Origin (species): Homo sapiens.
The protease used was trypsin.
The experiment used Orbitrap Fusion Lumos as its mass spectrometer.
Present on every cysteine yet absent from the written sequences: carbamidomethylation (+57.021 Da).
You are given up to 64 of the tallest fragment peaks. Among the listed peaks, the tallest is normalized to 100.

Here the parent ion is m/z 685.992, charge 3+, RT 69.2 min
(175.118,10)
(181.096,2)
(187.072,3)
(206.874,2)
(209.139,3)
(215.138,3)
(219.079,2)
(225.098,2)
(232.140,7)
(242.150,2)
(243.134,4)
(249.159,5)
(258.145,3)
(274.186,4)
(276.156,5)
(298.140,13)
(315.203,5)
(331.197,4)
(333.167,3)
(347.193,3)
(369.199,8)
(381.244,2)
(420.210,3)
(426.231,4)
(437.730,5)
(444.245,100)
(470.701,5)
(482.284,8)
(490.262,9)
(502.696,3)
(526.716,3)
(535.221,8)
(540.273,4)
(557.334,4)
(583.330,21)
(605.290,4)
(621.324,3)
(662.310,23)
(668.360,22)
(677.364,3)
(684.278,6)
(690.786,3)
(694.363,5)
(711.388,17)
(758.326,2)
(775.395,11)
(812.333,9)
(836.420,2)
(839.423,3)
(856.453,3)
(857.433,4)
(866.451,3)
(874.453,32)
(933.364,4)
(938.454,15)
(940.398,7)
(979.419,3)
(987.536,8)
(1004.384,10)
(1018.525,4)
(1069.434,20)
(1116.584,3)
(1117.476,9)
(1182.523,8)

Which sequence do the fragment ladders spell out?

The neutral mass calculated from the precursor m/z 685.992 and charge 3+ is 2054.954 Da.

From the C-terminus, the y series, with water plus one proton (19.018) as its origin:
y1 175.118: +156.100 = R
y2 232.140: +57.022 = G
y3 369.199: +137.059 = H
y4 482.284: +113.085 = L/I
y5 583.330: +101.046 = T
y6 711.388: +128.058 = Q
y7 874.453: +163.065 = Y
y8 987.536: +113.083 = L/I
y9 1116.584: +129.048 = E
Last y ion to whole peptide (MH+): 939.38 = a gap (residues unknown)

b series, read from the N-terminus, beginning at a proton (1.007):
b ion 187.072: +186.065 = a gap that could be W, or A + D, or E + G
b ion 684.278: +497.206 = a gap (residues unknown)
b ion 812.333: +128.055 = Q
b ion 940.398: +128.065 = Q
b ion 1069.434: +129.036 = E
b ion 1182.523: +113.089 = L/I

Reading, N- to C-terminus: {186.065}{497.206}QQELYQTLHGR (unresolved stretches are given as masses). L is written for L/I.

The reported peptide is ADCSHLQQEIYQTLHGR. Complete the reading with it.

AD weighs 186.064, for the gap of 186.065.
C[Carbamidomethyl]SHL weighs 497.206, for the gap of 497.206.
Whole peptide: calculated 2054.959 Da, measured 2054.954.

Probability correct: 99%
Fragment ions:
175.118: y1
187.072: b2
232.140: y2
347.193: y6-18^2
369.199: y3
437.730: y7^2
470.701: b8^2
482.284: y4
526.716: b9-17^2
535.221: b9^2
583.330: y5
662.310: y16^3
684.278: b6
694.363: y6-17
711.388: y6
812.333: b7
856.453: y7-18
857.433: y7-17
874.453: y7
940.398: b8
987.536: y8
1069.434: b9
1116.584: y9
1182.523: b10